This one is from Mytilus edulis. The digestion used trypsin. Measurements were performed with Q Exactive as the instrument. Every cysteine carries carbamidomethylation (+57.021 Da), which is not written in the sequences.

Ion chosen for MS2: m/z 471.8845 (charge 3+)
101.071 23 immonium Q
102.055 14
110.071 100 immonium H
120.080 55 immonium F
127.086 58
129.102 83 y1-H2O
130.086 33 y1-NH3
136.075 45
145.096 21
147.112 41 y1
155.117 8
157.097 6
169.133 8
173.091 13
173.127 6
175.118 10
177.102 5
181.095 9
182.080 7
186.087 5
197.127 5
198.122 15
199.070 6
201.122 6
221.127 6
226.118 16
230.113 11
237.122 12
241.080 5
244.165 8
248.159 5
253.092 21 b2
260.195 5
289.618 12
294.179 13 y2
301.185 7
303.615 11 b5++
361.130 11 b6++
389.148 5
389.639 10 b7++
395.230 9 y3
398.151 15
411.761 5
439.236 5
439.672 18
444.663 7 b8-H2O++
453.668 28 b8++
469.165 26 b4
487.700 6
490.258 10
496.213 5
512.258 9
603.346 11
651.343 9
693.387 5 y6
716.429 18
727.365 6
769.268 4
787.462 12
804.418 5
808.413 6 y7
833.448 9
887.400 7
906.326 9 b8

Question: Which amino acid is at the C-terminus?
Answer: Lysine, K.

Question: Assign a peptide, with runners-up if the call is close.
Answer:
* HDTN(deam)HDGQITFK [95%]